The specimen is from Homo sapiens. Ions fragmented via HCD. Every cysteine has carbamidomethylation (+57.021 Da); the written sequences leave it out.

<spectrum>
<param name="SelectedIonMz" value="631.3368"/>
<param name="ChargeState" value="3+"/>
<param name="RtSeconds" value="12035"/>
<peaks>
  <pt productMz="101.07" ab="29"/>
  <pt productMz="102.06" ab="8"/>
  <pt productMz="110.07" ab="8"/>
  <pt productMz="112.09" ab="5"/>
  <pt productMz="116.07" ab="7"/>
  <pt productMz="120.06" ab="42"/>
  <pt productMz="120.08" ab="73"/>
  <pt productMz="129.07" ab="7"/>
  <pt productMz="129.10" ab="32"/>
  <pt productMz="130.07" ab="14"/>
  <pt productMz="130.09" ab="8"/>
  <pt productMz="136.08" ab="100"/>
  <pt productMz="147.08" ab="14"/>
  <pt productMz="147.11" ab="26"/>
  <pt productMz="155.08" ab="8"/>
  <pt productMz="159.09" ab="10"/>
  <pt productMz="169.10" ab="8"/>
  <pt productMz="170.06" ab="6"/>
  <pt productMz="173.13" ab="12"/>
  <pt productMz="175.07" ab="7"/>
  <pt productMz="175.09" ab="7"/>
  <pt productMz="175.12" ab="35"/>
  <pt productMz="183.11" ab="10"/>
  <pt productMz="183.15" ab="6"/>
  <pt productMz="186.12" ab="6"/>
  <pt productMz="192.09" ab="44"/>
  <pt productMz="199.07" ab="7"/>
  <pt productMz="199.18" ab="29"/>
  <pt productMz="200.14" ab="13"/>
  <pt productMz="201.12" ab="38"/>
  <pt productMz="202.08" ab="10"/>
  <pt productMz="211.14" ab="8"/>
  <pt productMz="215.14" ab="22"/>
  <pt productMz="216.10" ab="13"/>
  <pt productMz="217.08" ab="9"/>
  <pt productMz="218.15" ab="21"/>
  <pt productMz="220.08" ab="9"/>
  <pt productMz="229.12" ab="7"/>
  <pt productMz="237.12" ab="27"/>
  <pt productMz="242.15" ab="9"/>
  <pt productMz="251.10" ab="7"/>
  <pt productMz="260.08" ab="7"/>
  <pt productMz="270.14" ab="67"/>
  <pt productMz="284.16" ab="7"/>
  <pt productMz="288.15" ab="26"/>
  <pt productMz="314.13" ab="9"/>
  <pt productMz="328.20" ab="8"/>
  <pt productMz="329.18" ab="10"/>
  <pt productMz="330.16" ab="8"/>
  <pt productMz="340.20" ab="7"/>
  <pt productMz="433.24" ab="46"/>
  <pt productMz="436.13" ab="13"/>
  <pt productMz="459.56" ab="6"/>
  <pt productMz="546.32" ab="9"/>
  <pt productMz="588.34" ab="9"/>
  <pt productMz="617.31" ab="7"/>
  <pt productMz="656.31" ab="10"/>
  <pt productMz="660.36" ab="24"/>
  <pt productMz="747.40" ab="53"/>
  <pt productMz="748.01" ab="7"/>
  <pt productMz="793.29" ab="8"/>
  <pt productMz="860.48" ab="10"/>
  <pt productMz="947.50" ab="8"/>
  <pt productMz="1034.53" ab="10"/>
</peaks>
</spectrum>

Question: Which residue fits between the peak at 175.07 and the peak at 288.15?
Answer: The observed gap, 113.08, agrees with the residue mass of leucine or isoleucine (L/I), 113.08.

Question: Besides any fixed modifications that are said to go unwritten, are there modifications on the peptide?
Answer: Nope.

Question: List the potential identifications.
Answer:
- SSLITDLQSSISNLSQAK	99%

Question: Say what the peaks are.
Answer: 147.11 [y1 +K], 218.15 [y2 +A], 433.24 [y4 +SQ], 546.32 [y5 +L], 660.36 [y6 +N], 747.40 [y7 +S], 860.48 [y8 +I], 175.07 [b2 +SS], 288.15 [b3 +L], 617.31 [b6 +ITD], 129.10 [y1-18], 130.09 [y1-17], 200.14 [y2-18], 201.12 [y2-17], 328.20 [y3-18], 329.18 [y3-17], 270.14 [b3-18], 147.08 [a2], 330.16 [internal-ITD], 101.07 [imm. Q]

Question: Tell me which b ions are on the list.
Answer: b2, b3 and b6.

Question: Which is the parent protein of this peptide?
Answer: Nuclear mitotic apparatus protein 1 (NUMA1, Q14980), residues 465 to 482.

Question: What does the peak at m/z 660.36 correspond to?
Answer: The ion y6 accounts for m/z 660.36: the last 6 residues (NLSQAK), charge 1+.

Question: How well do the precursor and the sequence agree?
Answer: With a calculated m/z of 631.3372, the error comes to -0.7 ppm.